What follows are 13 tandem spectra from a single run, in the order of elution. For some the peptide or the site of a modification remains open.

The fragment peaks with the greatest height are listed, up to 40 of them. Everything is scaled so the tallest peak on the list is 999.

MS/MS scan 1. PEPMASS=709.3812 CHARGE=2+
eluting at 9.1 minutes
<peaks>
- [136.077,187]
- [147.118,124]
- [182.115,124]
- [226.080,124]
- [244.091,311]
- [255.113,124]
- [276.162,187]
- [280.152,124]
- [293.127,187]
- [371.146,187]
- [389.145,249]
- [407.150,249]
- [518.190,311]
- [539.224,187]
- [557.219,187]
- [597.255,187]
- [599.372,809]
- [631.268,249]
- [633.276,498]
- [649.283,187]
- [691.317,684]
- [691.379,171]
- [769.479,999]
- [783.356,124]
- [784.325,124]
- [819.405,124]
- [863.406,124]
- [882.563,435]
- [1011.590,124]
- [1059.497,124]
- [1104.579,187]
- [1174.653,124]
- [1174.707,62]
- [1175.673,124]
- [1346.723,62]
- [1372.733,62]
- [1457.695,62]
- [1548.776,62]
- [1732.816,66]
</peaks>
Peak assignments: y5 = 599.372, y7 +GL = 769.479, y8 +L = 882.563, y9 +E = 1011.590, y10 +Y = 1174.653, b2 +EN = 244.091, b3 +Y = 407.150, b5 +EL = 649.283, b2-H2O = 226.080, b3-H2O = 389.145, b4-H2O = 518.190, b5-H2O = 631.268, immonium Y = 136.077
Sequence: ENYELGLPIIEK (prob. 90%)
Backbone bonds with an ion: 5 of 11

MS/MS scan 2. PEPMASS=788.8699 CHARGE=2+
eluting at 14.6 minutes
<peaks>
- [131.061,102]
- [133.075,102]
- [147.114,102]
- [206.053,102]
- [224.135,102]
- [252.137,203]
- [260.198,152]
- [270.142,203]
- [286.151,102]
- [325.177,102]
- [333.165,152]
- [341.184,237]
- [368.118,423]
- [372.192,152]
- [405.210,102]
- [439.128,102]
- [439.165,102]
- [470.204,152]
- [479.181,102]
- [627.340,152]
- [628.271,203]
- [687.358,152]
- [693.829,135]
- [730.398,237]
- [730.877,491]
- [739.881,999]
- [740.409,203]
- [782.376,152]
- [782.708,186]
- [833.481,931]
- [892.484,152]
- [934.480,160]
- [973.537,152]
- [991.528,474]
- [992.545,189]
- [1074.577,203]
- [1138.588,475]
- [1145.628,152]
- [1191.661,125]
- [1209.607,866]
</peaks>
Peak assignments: y1 +K = 147.114, y2 +L = 260.198, y7 = 833.481, y9 +GT = 991.528, y10 +M[Oxidation] = 1138.588, y11 +A = 1209.607, b3 +S[Phospho]SI = 368.118, b4 +A = 439.165, y9-H2O = 973.537, y11-CH4SO = 1145.628, b3-H3PO4 = 270.142, b4-H3PO4 = 341.184, precursor-H3PO4(2+) = 739.881
Sequence: S[Phospho]SIAM[Oxidation]GTPSFLELK (prob. 65%) or SS[Phospho]IAM[Oxidation]GTPSFLELK (prob. 25%)
The fragments leave the site open.

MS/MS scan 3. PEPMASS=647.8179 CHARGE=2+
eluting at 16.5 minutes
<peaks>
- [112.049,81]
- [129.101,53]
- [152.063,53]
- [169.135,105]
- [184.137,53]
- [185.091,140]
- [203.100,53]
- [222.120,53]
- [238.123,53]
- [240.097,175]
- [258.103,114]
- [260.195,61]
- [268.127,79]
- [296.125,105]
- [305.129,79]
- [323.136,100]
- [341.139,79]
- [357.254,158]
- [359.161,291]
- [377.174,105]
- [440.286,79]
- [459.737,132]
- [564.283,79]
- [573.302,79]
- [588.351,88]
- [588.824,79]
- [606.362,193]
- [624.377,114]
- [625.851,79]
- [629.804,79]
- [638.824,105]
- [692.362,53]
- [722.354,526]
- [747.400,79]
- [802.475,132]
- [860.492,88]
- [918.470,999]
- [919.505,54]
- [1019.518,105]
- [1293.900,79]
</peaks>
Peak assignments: y2 +LK = 260.195, y3 +P = 357.254, y6 +PST[Phospho] = 722.354, y8 +PV = 918.470, y8(2+) = 459.737, y9 +T = 1019.518, b4 = 377.174, y1-H2O = 129.101, y4-H3PO4 = 440.286, y6-H3PO4 = 624.377, b4-H2O = 359.161, precursor-H2O(2+) = 638.824, PS internal = 185.091
Sequence: SSTTPVPST[Phospho]PLK (prob. 95%) or SSTTPVPS[Phospho]TPLK (prob. 5%)
The fragments leave the site open.
Backbone bonds with an ion: 5 of 11

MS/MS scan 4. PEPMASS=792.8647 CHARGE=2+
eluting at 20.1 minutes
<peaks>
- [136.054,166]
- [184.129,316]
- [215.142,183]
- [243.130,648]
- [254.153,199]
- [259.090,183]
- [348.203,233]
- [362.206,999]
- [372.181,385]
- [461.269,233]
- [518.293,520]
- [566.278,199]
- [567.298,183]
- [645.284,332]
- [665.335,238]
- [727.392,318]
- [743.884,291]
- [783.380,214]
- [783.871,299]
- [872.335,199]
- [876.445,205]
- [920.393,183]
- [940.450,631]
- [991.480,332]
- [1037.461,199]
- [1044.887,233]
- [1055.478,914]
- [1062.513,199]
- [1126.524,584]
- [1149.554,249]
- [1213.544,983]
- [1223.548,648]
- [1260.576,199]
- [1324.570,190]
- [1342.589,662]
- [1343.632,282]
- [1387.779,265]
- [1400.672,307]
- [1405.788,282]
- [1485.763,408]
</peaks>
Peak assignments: y3 +TNK = 362.206, y4 +V = 461.269, y5 +G = 518.293, y6 +M[Oxidation] = 665.335, y8 +FQ = 940.450, y9 +D = 1055.478, y10 +A = 1126.524, y11 +S = 1213.544, y12 +E = 1342.589, b2 +IE = 243.130, b3 +E = 372.181, b6 +SAD = 645.284, b8 +FQ = 920.393, b11 +M[Oxidation]GV = 1223.548, b12 +T = 1324.570, y9-CH4SO = 991.480, y9-H2O = 1037.461, y10-CH4SO = 1062.513, y11-CH4SO = 1149.554, b12-CH4SO = 1260.576, a2 = 215.142, precursor-H2O(2+) = 783.871, EE internal = 259.090
Sequence: IEESADFQM[Oxidation]GVTNK (prob. 99%)
Backbone bonds with an ion: 10 of 13

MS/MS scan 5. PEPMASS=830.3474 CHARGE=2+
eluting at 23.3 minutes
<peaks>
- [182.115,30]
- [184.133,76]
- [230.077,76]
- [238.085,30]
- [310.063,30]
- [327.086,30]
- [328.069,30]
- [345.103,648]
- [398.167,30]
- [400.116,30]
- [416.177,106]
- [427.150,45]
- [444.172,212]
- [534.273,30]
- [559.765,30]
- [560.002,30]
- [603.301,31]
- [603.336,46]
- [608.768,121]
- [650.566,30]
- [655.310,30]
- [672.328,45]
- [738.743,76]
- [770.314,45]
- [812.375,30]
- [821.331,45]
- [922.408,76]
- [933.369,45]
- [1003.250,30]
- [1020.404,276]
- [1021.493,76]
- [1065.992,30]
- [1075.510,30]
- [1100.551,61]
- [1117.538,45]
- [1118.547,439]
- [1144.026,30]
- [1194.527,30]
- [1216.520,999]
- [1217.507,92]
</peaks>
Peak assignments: y7 = 603.301, y8 +S[Phospho] = 770.314, y9 +Y = 933.369, y10 +S = 1020.404, y12 +PV = 1216.520, y12(2+) = 608.768, b2 +DN = 230.077, b3 +D = 345.103, b4 +V = 444.172, y8-H3PO4 = 672.328, y11-H3PO4 = 1021.493, y12-H3PO4 = 1118.547, b4-NH3 = 427.150, b13-H3PO4 = 1217.507, a4 = 416.177, precursor-H2O(2+) = 821.331
Sequence: DNDVPVSYS[Phospho]GSGGPTK (prob. 55%) or DNDVPVSYSGSGGPT[Phospho]K (prob. 25%) or DNDVPVSYSGS[Phospho]GGPTK (prob. 15%)
The fragments leave the site open.

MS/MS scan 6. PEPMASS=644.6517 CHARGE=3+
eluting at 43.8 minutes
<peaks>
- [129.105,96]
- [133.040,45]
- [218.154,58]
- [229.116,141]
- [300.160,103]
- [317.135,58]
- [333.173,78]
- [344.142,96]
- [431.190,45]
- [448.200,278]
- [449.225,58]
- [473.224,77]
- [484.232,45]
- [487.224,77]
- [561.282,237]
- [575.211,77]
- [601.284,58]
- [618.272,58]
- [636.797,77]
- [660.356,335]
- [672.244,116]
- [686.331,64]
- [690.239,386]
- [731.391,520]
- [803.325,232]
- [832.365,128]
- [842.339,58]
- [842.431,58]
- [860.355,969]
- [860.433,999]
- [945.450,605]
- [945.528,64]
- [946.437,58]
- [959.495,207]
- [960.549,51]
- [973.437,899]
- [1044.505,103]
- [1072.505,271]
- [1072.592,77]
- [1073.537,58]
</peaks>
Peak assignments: y2 +AK = 218.154, y3 +D = 333.173, y4 +D = 448.200, y5 +L = 561.282, y6 +V = 660.356, y7 +A = 731.391, y8 +E = 860.433, y9 +V = 959.495, y10 +L = 1072.592, b2 +C[Carbamidomethyl]R = 317.135, b5 +EED = 690.239, b6 +L = 803.325, b7 +G = 860.355, b8 +L = 973.437, b8(2+) = 487.224, b9 +V = 1072.505, b10(2+) +E = 601.284, b11(2+) +A = 636.797, b12(2+) +V = 686.331, y8-H2O = 842.431, b5-H2O = 672.244, b7-H2O = 842.339, a1 = 133.040, a9 = 1044.505, DL internal = 229.116, LDD internal = 344.142
Sequence: C[Carbamidomethyl]REEDLGLVEAVLDDAK (prob. 99%)
Backbone bonds with an ion: 12 of 16

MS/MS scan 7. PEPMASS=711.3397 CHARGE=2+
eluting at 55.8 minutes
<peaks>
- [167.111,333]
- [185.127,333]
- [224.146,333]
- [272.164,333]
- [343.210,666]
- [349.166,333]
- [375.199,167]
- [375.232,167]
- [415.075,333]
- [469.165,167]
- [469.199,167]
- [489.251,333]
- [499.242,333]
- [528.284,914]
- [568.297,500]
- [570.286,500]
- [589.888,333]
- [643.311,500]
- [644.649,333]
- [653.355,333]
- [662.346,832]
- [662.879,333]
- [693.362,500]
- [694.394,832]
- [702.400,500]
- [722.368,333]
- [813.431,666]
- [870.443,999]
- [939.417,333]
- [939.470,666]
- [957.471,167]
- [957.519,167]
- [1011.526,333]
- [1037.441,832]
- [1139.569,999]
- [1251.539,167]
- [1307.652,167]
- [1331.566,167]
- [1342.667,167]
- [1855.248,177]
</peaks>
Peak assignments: y3 +APR = 343.210, y5 +GQ = 528.284, y6 +D = 643.311, y8 +GL = 813.431, y9 +G = 870.443, y10 +S[Phospho] = 1037.441, b2 +LA = 185.127, b3 +S = 272.164, y10-H3PO4 = 939.470, y12-H3PO4 = 1139.569, y12-H3PO4(2+) = 570.286, precursor-H3PO4(2+) = 662.346
Sequence: LASIS[Phospho]GGLDGQAPR (prob. 99%)
Backbone bonds with an ion: 8 of 13

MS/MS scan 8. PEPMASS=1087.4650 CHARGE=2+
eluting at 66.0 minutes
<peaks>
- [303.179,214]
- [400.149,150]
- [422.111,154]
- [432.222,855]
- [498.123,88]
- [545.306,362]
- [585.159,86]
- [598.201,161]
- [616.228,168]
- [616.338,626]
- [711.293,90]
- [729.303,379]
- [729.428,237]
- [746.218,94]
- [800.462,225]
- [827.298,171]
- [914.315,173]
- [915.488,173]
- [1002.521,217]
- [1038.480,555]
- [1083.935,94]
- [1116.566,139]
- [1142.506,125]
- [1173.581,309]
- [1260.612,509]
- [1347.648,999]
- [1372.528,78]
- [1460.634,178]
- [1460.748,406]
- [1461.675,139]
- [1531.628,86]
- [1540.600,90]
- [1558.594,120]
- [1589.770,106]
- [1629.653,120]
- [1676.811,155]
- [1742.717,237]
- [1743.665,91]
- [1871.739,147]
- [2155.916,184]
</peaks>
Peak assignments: y2 +QR = 303.179, y3 +E = 432.222, y4 +I = 545.306, y5 +A = 616.338, y6 +L = 729.428, y7 +A = 800.462, y8 +D = 915.488, y9 +S = 1002.521, y10 +N = 1116.566, y11 +G = 1173.581, y12 +S = 1260.612, y13 +S = 1347.648, y14 +L = 1460.748, y15 +E = 1589.770, y16 +S = 1676.811, b4 = 498.123, b5 +S = 585.159, b7 +EL = 827.298, b8 +S = 914.315, b15 = 1558.594, b16 +A = 1629.653, b17 +I = 1742.717, b18 +E = 1871.739, b4-H3PO4 = 400.149, b6-H3PO4 = 616.228, b7-H3PO4 = 729.303, b15-H3PO4 = 1460.634, b15-H2O = 1540.600, b16-H3PO4 = 1531.628, precursor-H3PO4(2+) = 1038.480
Sequence: S[Phospho]DSQSELSSGNSDALAIEQR (prob. 55%) or SDS[Phospho]QSELSSGNSDALAIEQR (prob. 45%)
The fragments leave the site open.

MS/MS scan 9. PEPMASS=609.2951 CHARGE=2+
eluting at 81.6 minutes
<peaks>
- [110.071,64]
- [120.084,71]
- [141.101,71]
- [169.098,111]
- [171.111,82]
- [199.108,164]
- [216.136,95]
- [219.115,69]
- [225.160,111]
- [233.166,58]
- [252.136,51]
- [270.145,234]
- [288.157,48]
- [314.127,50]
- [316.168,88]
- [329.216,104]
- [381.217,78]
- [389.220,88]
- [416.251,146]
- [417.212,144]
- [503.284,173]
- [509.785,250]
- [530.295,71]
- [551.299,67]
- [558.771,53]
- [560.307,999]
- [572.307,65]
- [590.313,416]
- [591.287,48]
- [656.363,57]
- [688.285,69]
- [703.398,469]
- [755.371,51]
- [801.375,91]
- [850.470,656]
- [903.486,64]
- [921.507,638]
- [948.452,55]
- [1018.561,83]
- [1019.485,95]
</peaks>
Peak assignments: y6 = 688.285, y7 +L = 801.375, y8 +F = 948.452, y9 +A = 1019.485, y10(2+) +P = 558.771, b2 +TP = 199.108, b3 +A = 270.145, b4 +F = 417.212, b5 +L = 530.295, y2-H3PO4 = 216.136, y3-H3PO4 = 329.216, y4-H3PO4 = 416.251, y5-H3PO4 = 503.284, y6-H3PO4 = 590.313, y7-H3PO4 = 703.398, y8-H3PO4 = 850.470, y9-H3PO4 = 921.507, y10-H3PO4 = 1018.561, y10-H3PO4(2+) = 509.785, b3-H2O = 252.136, a2 = 171.111, a4 = 389.220, precursor-H3PO4(2+) = 560.307, PA-CO internal = 141.101, PA internal = 169.098, AF internal = 219.115, LSS internal = 288.157, PAF internal = 316.168
Sequence: TPAFLSSSLS[Phospho]K (prob. 95%)
Backbone bonds with an ion: 5 of 10

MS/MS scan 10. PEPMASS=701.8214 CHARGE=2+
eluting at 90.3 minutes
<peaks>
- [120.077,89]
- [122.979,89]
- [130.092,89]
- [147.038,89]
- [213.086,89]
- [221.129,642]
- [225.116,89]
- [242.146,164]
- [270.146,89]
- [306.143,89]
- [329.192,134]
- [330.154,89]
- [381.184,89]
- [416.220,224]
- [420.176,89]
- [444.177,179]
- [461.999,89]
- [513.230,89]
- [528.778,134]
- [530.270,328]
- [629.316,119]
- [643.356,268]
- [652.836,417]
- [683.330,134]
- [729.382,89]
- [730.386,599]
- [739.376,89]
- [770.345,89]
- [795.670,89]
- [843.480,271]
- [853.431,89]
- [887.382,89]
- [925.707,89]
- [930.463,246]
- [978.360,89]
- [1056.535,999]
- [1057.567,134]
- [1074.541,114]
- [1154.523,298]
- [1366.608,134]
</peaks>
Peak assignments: y3 +GPR = 329.192, y4 +S = 416.220, y5 +N = 530.270, y6 +L = 643.356, y7 +S = 730.386, y8 +L = 843.480, y11 +GS[Phospho]S = 1154.523, b3 +TFG = 306.143, y11-H3PO4 = 1056.535, y11-H3PO4(2+) = 528.778, a2 = 221.129, precursor-H3PO4(2+) = 652.836
Sequence: TFGS[Phospho]SLSLNSGPR (prob. 70%) or TFGSS[Phospho]LSLNSGPR (prob. 25%)
The fragments leave the site open.

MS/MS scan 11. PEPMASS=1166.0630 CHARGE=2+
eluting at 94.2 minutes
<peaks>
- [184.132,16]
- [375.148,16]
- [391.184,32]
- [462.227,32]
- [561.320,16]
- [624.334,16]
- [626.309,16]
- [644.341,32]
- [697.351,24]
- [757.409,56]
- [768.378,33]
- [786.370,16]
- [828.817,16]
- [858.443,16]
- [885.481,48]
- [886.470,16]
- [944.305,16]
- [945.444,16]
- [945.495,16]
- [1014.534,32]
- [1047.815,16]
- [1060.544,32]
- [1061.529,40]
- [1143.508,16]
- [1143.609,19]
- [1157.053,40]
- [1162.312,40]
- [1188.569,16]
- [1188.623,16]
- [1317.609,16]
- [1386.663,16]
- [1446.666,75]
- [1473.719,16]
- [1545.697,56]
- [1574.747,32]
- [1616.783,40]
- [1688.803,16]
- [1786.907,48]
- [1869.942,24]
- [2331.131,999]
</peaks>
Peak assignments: y3 +EDK = 391.184, y4 +A = 462.227, y7 +PVV = 757.409, y8 +T = 858.443, y9 +S = 945.495, y11 +QD = 1188.569, y12 +E = 1317.609, y13 +E = 1446.666, y15 +AV = 1616.783, y17 +VA = 1786.907, b7 = 644.341, b10 +AAV = 885.481, b11 +E = 1014.534, b14 +EQD = 1386.663, b16 +ST = 1574.747, b19 +PVV = 1869.942, b7-H2O = 626.309, b8-H2O = 697.351, b9-H2O = 768.378, precursor-H2O(2+) = 1157.053, precursor = 2331.131
Sequence: ATGTDVVAAVEEQDSTPVVAEDK (prob. 90%)
Backbone bonds with an ion: 11 of 22

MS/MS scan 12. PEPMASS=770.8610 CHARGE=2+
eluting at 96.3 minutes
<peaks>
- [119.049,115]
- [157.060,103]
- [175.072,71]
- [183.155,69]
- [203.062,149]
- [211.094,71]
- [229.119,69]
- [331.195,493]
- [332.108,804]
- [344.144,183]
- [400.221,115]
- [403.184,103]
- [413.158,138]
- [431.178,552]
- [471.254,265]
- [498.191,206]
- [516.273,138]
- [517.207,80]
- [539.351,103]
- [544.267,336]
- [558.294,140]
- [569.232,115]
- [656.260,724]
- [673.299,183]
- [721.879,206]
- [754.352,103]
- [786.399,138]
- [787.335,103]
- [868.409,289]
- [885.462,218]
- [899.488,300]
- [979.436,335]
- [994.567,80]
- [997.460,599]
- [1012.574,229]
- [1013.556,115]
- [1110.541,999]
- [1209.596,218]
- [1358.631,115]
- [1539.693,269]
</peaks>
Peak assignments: y3 +PSK = 331.195, y4 +S[Phospho] = 498.191, y5 +A = 569.232, y6 +S = 656.260, y8 +VL = 868.409, y9 +E = 997.460, y10 +I = 1110.541, y11 +V = 1209.596, b2 +SD = 203.062, b3 +E = 332.108, b4 +V = 431.178, b5 +I = 544.267, b6 +E = 673.299, b8 +VL = 885.462, y4-H3PO4 = 400.221, y5-H3PO4 = 471.254, y6-H3PO4 = 558.294, y9-H3PO4 = 899.488, y9-H2O = 979.436, y10-H3PO4 = 1012.574, b4-H2O = 413.158, b7-H2O = 754.352, a2 = 175.072, precursor-H3PO4(2+) = 721.879, EV internal = 229.119, DEV internal = 344.144
Sequence: SDEVIEVLSAS[Phospho]PSK (prob. 95%)
Backbone bonds with an ion: 9 of 13

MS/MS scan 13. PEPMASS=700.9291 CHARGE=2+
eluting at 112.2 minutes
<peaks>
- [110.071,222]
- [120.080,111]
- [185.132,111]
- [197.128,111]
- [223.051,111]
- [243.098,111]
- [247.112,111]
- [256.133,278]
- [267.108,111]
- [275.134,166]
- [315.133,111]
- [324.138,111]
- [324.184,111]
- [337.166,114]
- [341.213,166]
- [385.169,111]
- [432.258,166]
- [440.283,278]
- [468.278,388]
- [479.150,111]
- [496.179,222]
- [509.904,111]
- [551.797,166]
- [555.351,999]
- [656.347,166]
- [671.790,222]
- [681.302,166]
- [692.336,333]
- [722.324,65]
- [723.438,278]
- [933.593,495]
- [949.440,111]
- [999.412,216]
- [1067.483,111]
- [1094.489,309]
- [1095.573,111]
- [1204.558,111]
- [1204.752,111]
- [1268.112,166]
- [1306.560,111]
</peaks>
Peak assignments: y5 = 555.351, y7 +PA = 723.438, y9 +PL = 933.593, y12 +SAL = 1204.752, b2 +VP = 197.128, b5 +SAL = 468.278, y4-H2O = 440.283
Sequence: VPSALPLPAPPLTK (prob. 90%)
Backbone bonds with an ion: 4 of 13

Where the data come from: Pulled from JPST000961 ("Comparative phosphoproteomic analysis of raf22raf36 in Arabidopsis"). This sample is of Arabidopsis thaliana origin. The study examines how the Raf-like kinases Raf36 and Raf22, which act downstream of SnRK2 kinases, shape abscisic acid (ABA) signalling in Arabidopsis. Phosphoproteomes of wild-type and raf22raf36-1 double mutant plants were compared to find proteins phosphorylated downstream of these kinases. Protein cleavage by trypsin. Instrument of acquisition: TripleTOF 5600.